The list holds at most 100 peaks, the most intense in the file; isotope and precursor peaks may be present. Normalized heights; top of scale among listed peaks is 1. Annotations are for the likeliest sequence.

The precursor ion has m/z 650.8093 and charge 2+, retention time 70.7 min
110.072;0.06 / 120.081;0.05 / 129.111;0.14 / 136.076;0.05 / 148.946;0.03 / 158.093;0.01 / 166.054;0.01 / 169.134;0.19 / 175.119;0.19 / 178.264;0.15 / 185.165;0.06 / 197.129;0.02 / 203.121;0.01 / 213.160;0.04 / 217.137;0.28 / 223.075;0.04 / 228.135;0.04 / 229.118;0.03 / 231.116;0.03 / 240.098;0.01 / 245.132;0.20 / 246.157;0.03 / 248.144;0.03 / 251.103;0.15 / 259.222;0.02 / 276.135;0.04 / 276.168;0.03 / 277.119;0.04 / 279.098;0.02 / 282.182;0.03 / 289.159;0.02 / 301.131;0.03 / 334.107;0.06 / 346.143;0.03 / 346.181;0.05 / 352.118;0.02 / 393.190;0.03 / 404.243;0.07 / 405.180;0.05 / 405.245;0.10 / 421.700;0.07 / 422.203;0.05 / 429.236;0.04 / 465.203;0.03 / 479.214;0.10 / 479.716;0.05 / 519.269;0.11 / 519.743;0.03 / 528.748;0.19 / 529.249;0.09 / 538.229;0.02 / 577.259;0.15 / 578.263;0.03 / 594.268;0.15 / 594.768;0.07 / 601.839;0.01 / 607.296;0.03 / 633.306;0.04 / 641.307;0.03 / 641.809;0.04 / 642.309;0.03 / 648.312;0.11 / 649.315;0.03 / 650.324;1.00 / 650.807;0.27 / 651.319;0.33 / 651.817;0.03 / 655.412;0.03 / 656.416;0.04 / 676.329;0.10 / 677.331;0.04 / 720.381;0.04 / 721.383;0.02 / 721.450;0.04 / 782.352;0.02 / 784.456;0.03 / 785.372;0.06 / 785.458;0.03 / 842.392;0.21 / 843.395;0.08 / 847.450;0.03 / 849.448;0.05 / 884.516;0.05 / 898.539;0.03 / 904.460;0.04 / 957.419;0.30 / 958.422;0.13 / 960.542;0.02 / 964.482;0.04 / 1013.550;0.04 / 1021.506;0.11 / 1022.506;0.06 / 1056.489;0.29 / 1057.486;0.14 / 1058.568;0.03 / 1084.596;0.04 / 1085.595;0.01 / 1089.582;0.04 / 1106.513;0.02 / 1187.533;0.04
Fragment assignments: 175.119 (y1), 276.168 (y2), 519.269 (y4), 648.312 (y5), 785.372 (y6), 393.190 (y6++), 842.392 (y7), 421.700 (y7++), 957.419 (y8), 479.214 (y8++), 1056.489 (y9), 528.748 (y9++), 1187.533 (y10), 594.268 (y10++), 245.132 (b2), 782.352 (b7), 158.093 (y1-NH3), 519.743 (y9-H2O++), 217.137 (a2), 641.809 (p-H2O++), 650.807 (p++), 203.121 (internal MV-CO), 231.116 (internal MV), 346.143 (internal MVD), 110.072 (immonium H), 422.203 (y7++ isotope), 479.716 (y8++ isotope), 529.249 (y9++ isotope), 594.768 (y10++ isotope), 642.309 (p-H2O++ isotope), 649.315 (y5 isotope), 843.395 (y7 isotope), 958.422 (y8 isotope), 1057.486 (y9 isotope)
Hits: {"LMVDGHEGWTR": "99%"}
Share of listed intensity explained: 45%; Cleavages seen: 9 of 10; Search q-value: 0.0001; Source protein: Beta-D-glucoside glucohydrolase (bglSf, Q2JYH3); Protein positions: 465-475; Protein's organism: Rhizobium etli; Neutral mass: 1299.604 Da

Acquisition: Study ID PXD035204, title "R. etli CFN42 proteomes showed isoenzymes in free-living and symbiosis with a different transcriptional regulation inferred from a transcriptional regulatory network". In terms of species, the sample is from Rhizobium etli CFN 42. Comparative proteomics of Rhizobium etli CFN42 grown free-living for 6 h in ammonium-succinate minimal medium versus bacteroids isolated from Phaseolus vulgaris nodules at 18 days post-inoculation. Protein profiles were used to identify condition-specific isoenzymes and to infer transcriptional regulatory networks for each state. The sample: strain: CFN42; material: free-living cells; setting: free-living culture; time: 6 h growth; medium: minimal medium with ammonium chloride and succinate. Peptides were produced with trypsin as the protease. The peptide ions were fragmented by HCD; the mass spectrometer was LTQ.